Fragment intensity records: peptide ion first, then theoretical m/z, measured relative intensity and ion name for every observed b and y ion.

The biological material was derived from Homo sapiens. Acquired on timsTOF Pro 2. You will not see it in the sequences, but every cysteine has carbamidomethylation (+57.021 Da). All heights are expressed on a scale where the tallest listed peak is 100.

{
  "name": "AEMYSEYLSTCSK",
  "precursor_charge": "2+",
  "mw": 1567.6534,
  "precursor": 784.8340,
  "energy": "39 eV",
  "peaks": [[332.1275, 60.16, "b3"], [394.1755, 100.00, "y3"], [582.2552, 63.62, "y5"], [695.3392, 85.30, "y6"], [858.4026, 63.62, "y7"], [874.3287, 31.47, "b7"], [987.4128, 62.94, "b8"], [987.4452, 38.45, "y8"], [1074.4448, 39.16, "b9"], [1074.4772, 87.40, "y9"], [1237.5405, 62.94, "y10"]]
}

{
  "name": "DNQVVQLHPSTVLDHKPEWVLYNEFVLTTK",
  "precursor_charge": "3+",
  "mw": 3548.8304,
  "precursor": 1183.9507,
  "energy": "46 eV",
  "peaks": [[358.1357, 100.00, "b3"], [457.2041, 66.89, "b4"], [556.2725, 5.73, "b5"], [797.4152, 69.43, "b7"], [906.4736, 71.34, "b16^2"], [934.4741, 55.42, "b8"], [1019.5212, 73.88, "b18^2"], [1031.5269, 79.00, "b9"], [1114.5779, 31.20, "y9"], [1497.7898, 5.73, "y25^2"]]
}

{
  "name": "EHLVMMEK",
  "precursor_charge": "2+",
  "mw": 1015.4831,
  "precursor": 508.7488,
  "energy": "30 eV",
  "peaks": [[267.1088, 47.29, "b2"], [276.1554, 90.23, "y2"], [380.1928, 27.71, "b3"], [407.1959, 79.88, "y3"], [479.2613, 29.88, "b4"], [538.2364, 55.96, "y4"], [610.3018, 47.83, "b5"], [637.3048, 42.38, "y5"], [741.3422, 38.04, "b6"], [750.3889, 100.00, "y6"]]
}

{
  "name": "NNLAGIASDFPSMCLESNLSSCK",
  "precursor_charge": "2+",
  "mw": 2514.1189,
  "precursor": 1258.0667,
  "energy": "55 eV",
  "peaks": [[470.2358, 87.74, "b5"], [583.3198, 70.75, "b6"], [741.3890, 100.00, "b8"], [795.3665, 50.93, "y7"], [856.4159, 61.33, "b9"], [1003.4843, 53.76, "b10"], [1478.6403, 69.82, "b14"], [1512.6492, 20.75, "y13"]]
}

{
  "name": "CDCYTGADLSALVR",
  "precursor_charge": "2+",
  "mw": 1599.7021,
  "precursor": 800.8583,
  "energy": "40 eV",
  "peaks": [[387.2714, 36.35, "y3"], [436.0955, 78.96, "b3"], [545.3406, 55.66, "y5"], [658.4246, 44.31, "y6"], [700.2065, 17.04, "b5"], [773.4516, 76.71, "y7"], [828.2651, 47.17, "b7"], [844.4887, 30.10, "y8"], [901.5101, 97.71, "y9"], [943.2921, 32.40, "b8"], [1002.5579, 100.00, "y10"], [1056.3761, 32.40, "b9"], [1165.6212, 70.46, "y11"], [1325.6519, 43.75, "y12"], [1426.5978, 32.96, "b13"]]
}